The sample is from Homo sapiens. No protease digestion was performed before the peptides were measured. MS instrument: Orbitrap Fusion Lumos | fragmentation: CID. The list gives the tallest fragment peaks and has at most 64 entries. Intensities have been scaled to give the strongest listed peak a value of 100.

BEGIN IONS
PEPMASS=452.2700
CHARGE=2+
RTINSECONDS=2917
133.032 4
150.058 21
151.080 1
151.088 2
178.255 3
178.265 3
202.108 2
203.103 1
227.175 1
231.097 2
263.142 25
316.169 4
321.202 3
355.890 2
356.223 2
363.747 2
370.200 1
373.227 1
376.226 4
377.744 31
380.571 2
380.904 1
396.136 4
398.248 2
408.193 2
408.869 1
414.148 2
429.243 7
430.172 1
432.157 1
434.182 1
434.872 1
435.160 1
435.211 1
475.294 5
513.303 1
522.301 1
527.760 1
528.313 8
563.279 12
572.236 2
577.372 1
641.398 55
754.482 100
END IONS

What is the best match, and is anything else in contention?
{"KGSGVVIIM": "almost certain"}

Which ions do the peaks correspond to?
150.058 y1+; 227.175 internal-II; 263.142 y2+; 321.202 b7++; 376.226 y3+; 377.744 b8++; 429.243 b5+; 475.294 y4+; 528.313 b6+; 641.398 b7+; 754.482 b8+

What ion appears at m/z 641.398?
The peak at m/z 641.398 is assigned to b7+, which represents the first 7 residues (KGSGVVI), charge 1+.

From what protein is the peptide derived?
Peroxisomal multifunctional enzyme type 2 (HSD17B4, P51659), residues 435 to 443.

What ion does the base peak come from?
m/z 754.482 is labelled b8+, which refers to the first 8 residues (KGSGVVII), charge 1+.

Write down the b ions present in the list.
b5, b6, b7 and b8.